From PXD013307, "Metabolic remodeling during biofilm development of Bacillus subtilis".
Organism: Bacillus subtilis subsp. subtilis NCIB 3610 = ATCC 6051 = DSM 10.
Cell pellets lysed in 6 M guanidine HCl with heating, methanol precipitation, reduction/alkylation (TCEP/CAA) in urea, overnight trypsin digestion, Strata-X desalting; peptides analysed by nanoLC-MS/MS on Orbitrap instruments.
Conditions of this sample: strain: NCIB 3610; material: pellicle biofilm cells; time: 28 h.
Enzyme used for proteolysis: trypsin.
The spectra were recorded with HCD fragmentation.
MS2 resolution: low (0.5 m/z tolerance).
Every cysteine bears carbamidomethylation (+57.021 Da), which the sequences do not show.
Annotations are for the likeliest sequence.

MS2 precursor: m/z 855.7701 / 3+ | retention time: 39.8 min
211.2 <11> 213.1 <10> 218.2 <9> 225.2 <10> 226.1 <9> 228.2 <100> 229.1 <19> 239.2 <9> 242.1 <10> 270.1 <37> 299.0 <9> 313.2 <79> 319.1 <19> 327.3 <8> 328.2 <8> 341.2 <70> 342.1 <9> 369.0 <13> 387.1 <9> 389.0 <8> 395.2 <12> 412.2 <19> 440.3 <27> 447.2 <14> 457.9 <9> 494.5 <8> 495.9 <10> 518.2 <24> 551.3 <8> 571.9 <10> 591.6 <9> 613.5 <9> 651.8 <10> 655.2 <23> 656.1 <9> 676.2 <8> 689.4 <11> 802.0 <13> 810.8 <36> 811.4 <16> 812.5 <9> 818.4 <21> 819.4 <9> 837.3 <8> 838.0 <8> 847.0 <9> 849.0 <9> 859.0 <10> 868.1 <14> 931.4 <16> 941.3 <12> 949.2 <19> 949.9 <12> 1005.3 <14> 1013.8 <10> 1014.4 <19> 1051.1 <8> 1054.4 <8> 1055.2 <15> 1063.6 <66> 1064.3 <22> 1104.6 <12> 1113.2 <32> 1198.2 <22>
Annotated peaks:
y2 +AK	218.2
y3 +T	319.1
y4 +Q	447.2
y5 +A	518.2
y7 +YH	818.4
y8 +L	931.4
y14 2+	810.8
y15 2+ +N	868.1
y16 2+ +Y	949.9
y18 2+ +VE	1063.6
y19 2+ +V	1113.2
y21 2+ +GL	1198.2
b3 +AVG	228.2
b4 +L	341.2
b5 +V	440.3
b6 2+ +V	270.1
b19-H2O 2+	1051.1
a4	313.2
a5	412.2
y17 2+ or a10	1014.4
y7 iso1	819.4
Best match: AVGLVVEYNPFHNGHLYHAQTAK (high, 99%)
Calculated monoisotopic mass: 2564.2924 Da
Bond coverage: 14 of 22
Organism: Bacillus subtilis
Measured neutral mass: 2564.288 Da